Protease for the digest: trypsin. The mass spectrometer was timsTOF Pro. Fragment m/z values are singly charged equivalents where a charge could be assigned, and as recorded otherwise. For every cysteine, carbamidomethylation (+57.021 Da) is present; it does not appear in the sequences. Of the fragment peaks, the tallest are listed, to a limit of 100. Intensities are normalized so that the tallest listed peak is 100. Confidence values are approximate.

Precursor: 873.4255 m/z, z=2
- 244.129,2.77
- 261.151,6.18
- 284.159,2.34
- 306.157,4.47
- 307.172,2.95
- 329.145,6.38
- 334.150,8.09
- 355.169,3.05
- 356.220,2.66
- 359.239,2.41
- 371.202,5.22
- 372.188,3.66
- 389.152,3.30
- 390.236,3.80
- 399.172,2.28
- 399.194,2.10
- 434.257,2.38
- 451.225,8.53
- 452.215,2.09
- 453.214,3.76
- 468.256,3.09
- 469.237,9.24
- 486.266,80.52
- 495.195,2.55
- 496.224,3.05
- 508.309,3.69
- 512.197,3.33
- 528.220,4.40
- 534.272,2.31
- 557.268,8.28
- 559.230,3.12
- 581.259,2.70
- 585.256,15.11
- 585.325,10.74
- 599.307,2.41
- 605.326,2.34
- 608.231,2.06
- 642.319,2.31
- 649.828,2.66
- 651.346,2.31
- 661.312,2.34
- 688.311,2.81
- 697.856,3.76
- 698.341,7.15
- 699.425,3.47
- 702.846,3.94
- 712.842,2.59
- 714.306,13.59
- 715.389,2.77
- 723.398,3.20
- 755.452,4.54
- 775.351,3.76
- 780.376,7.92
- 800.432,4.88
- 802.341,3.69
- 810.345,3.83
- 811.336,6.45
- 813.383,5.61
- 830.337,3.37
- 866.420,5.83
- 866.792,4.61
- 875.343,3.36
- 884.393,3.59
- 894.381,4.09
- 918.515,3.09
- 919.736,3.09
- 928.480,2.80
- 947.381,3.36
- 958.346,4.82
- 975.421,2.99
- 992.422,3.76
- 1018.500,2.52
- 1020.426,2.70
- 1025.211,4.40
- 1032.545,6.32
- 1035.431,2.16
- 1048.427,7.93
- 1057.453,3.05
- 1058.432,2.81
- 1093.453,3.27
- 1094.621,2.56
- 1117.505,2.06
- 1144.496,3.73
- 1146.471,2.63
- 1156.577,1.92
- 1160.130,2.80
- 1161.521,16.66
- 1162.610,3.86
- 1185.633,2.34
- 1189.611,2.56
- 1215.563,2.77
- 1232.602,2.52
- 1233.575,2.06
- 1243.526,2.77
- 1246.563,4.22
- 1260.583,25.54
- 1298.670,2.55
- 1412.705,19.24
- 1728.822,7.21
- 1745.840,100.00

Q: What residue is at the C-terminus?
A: Lysine [K].

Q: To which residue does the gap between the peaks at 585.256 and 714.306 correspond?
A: The gap is 129.050, which matches glutamate (E), residue mass 129.043.

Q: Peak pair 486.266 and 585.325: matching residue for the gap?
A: The distance between the peaks is 99.059, which fits the residue mass of valine (V), 99.068.

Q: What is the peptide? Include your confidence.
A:
1) WFNHENYGLVPQNK [0.99]

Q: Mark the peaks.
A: 261.15 [y2+], 486.27 [y4+], 585.33 [y5+], 755.45 [y7+], 918.52 [y8+], 1032.55 [y9+], 1298.67 [y11+], 649.83 [y11++], 1412.71 [y12+], 780.38 [y13++], 334.15 [b2+], 585.26 [b4+], 714.31 [b5+], 1048.43 [b8+], 1161.52 [b9+], 581.26 [b9++], 1260.58 [b10+], 244.13 [y2-NH3+], 371.20 [y3-H2O+], 372.19 [y3-NH3+], 468.26 [y4-H2O+], 469.24 [y4-NH3+], 697.86 [y12-H2O++], 698.34 [y12-NH3++], 810.35 [b6-H2O+], 1144.50 [b9-NH3+], 306.16 [a2+], 1020.43 [a8+], 1745.84 [parent+], 495.20 [internal NHEN], 528.22 [internal FNHE]